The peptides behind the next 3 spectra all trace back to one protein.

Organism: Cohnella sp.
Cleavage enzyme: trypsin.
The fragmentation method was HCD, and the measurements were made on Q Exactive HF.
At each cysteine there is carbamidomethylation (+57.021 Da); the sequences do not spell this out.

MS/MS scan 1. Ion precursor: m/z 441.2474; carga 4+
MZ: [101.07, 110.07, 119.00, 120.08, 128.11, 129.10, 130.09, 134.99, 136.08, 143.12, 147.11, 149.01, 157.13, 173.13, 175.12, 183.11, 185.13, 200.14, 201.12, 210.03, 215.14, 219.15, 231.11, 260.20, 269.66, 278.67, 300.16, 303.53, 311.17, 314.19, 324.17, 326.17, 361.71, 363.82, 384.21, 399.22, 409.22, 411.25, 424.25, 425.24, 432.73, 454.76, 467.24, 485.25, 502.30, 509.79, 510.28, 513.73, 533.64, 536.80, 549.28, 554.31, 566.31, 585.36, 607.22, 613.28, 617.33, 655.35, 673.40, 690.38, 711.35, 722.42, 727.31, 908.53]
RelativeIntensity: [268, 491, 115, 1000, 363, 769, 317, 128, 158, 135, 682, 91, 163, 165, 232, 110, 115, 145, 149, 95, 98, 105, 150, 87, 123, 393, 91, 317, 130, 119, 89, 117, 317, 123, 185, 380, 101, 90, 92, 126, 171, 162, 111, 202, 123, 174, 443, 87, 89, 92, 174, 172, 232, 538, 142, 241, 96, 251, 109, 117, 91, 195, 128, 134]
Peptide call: FVHTVAAQSVHPEVLK 0.99
Peak labels: y1 at 147.11, y2 at 260.20, y5 at 585.36, y6 at 722.42, y6(2+) at 361.71, y7(2+) at 411.25, y8 at 908.53, y8(2+) at 454.76, y10(2+) at 554.31, b3 at 384.21, b4 at 485.25, b6 at 655.35, y1-18 at 129.10, y1-17 at 130.09, y9-18(2+) at 509.79, y9-17(2+) at 510.28, b4-18 at 467.24, b5-18 at 566.31, a2 at 219.15, int. TV-28 at 173.13, int. TV-18 at 183.11, int. TV at 201.12, int. SVH at 324.17, int. PEV at 326.17, int. HTVA at 409.22, immonium Q at 101.07, immonium H at 110.07, immonium F at 120.08

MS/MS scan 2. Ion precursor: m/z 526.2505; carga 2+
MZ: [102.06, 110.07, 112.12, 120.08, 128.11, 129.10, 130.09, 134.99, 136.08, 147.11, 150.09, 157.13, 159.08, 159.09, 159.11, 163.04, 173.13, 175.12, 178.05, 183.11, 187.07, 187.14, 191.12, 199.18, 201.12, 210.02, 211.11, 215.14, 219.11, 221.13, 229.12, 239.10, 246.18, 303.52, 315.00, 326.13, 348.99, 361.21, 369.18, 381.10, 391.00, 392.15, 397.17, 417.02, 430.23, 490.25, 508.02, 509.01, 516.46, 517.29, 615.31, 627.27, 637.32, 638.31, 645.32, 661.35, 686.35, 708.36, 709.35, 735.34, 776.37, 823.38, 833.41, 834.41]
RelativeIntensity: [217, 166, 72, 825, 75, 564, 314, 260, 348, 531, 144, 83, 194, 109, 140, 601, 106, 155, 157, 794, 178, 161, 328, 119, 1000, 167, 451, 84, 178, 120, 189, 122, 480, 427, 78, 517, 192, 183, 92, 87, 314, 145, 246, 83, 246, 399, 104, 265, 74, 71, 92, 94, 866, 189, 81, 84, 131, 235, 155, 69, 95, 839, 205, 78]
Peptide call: EVDAFEDVK 0.99
Peak labels: y1 at 147.11, y2 at 246.18, y3 at 361.21, y4 at 490.25, y5 at 637.32, y6 at 708.36, y7 at 823.38, b2 at 229.12, y1-18 at 129.10, y1-17 at 130.09, b2-18 at 211.11, b3-18 at 326.13, b4-18 at 397.17, a1 at 102.06, a2 at 201.12, int. DA-28 at 159.08, int. DA at 187.07, int. AF-28 at 191.12, int. AF at 219.11, int. FED at 392.15, immonium F at 120.08

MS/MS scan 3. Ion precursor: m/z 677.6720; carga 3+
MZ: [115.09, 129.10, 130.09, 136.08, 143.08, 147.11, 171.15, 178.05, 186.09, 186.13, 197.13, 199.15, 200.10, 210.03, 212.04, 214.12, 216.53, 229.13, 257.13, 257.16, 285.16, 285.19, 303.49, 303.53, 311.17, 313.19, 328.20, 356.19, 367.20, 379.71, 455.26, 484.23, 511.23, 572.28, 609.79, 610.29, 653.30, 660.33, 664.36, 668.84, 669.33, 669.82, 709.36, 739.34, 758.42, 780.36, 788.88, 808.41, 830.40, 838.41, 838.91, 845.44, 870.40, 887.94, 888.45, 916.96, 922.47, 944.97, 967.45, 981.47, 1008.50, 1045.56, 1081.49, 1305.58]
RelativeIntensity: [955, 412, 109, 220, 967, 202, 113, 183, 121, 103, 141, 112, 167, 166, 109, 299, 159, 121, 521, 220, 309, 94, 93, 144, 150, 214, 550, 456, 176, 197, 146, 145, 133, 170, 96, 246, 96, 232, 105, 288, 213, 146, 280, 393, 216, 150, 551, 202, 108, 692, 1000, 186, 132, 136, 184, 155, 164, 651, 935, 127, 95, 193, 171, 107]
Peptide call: AAGGVVVTASHNPPEYNGYK 0.99
Peak labels: y1 at 147.11, y3 at 367.20, y7 at 870.40, y8 at 967.45, y8(2+) at 484.23, y9 at 1081.49, y10(2+) at 609.79, y11 at 1305.58, y11(2+) at 653.30, y13(2+) at 739.34, y14(2+) at 788.88, y15(2+) at 838.41, y16(2+) at 887.94, y18(2+) at 944.97, b2 at 143.08, b3 at 200.10, b4 at 257.13, b5 at 356.19, b6 at 455.26, y1-18 at 129.10, y1-17 at 130.09, y14-17(2+) at 780.36, a2 at 115.09, a4 at 229.13, a5 at 328.20, int. VV-28 at 171.15, int. AGG at 186.09, int. VV at 199.15, int. GGV at 214.12, int. AGGV at 285.16, int. GGVV at 313.19, immonium Y at 136.08, y15(2+)+i at 838.91, y16(2+)+i at 888.45

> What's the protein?
Phosphoglucomutase (KB449_35455, A0ABT6TUQ0, Cohnella hashimotonis).

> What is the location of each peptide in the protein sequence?
AAGGVVVTASHNPPEYNGYK (136-155), EVDAFEDVK (178-186), FVHTVAAQSVHPEVLK (210-225).

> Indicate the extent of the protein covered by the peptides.
8%, that is 45 of 567 residues.